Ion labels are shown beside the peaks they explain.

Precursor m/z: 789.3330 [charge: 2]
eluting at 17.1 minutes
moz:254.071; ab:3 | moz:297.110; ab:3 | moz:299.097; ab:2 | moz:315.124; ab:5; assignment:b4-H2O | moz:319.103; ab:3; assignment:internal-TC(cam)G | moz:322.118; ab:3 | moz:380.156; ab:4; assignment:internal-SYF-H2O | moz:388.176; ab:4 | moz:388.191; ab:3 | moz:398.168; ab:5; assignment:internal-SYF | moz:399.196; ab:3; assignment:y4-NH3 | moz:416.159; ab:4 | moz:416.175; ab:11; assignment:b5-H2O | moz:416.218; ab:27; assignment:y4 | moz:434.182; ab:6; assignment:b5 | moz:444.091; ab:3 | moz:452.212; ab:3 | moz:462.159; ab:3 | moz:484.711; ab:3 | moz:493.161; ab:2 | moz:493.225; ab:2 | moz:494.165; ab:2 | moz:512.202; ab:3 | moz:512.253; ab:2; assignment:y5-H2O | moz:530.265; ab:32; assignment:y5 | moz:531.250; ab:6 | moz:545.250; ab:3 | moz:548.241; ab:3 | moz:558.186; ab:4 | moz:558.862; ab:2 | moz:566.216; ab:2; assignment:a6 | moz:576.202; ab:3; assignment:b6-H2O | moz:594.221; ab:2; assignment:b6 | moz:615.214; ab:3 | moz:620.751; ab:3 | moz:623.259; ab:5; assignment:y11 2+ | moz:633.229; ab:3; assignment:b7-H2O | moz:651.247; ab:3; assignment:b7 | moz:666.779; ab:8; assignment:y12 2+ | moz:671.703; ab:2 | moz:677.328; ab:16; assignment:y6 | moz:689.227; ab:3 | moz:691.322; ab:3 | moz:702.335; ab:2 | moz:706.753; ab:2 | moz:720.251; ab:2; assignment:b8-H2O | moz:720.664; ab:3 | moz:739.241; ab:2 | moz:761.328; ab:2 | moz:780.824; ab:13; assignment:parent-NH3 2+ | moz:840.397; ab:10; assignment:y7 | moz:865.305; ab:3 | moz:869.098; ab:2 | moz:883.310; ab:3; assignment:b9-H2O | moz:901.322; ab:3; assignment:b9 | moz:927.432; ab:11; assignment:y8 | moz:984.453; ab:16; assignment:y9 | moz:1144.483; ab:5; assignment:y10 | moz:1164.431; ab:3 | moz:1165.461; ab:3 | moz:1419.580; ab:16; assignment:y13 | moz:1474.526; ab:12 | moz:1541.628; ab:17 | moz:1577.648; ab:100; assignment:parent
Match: GTSSTC(cam)GSYFNPGSR
Probability: 0.99
Other contenders: none in contention
PTMs: carbamidomethylation on C6
Intensity explained: 72%
Cleavages seen: 10 of 14

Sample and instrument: Digested with trypsin.